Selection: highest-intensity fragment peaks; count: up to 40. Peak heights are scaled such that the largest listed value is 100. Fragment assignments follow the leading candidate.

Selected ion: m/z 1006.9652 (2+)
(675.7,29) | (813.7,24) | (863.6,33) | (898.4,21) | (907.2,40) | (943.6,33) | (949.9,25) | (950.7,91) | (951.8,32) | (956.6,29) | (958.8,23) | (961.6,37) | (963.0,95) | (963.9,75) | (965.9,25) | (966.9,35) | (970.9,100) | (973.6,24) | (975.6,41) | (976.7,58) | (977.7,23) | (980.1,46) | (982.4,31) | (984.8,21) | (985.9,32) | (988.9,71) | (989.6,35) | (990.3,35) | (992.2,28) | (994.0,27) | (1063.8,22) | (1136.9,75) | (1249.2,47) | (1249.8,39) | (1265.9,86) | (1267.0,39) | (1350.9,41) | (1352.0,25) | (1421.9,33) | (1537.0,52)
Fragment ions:
ion	m/z
y7	675.7
y9 +ST	863.6
y10 +S	950.7
y11 +W	1136.9
y12 +E	1265.9
y14 +GV	1421.9
y15 +N(+0.98)	1537.0
y17(2+) +FE	907.2
b9	1063.8
y10 13C	951.8
y12 13C	1267.0
Matches:
1. ISFEN(+0.98)GVEWSSTGGEASVR (prob. 85%)
Calculated monoisotopic mass: 2011.9123 Da
Explained intensity: 32%

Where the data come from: The sample comes from Selaginella moellendorffii. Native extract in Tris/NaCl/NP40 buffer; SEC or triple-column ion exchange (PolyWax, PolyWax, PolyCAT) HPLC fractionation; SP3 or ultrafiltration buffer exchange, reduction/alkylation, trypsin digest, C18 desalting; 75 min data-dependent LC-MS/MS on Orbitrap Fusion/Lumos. Sample details: run type: fraction series; material: green tissue; extract: native protein extract, size exclusion chromatography; fraction: SEC fraction 20. The protein sample was treated with trypsin for digestion. The instrument in this experiment was Orbitrap Fusion Lumos. MS2 resolution: low (0.5 m/z tolerance).